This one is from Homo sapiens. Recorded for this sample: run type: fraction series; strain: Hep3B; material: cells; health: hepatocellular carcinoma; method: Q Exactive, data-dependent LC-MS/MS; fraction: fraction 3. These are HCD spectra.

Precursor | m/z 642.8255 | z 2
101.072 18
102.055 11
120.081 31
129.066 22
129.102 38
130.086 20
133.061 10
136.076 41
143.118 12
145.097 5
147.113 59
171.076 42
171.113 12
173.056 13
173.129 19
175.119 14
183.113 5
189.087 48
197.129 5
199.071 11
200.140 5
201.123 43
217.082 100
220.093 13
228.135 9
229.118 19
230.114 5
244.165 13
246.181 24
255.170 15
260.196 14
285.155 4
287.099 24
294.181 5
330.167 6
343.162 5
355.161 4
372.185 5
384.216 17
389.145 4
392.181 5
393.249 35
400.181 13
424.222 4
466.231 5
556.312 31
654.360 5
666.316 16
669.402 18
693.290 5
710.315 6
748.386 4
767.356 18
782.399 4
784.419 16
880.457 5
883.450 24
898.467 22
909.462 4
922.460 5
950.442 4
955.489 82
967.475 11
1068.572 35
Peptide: TDLGNDLYFVK (99%)
Molecular formula: C59H89N13O19 | Precursor mass error: -2.6 ppm | Cleavages seen: 9 of 10 | Precursor neutral mass: 1283.636 Da | Residues the ladder does not order: T1-D2
Peaks accounted for:
120.081 Imm-F
129.102 y1-H2O
130.086 y1-NH3
136.076 Imm-Y
143.118 internal-LG-CO
147.113 y1
171.113 internal-LG
189.087 a2
199.071 b2-H2O
201.123 internal-DL-CO
217.082 b2
229.118 internal-DL
246.181 y2
285.155 internal-LGN
287.099 internal-GND
330.167 b3
343.162 internal-NDL
392.181 internal-DLY
393.249 y3
400.181 internal-DLGN
424.222 internal-LYF
556.312 y4
669.402 y5
784.419 y6
880.457 y7-H2O
898.467 y7
955.489 y8
1068.572 y9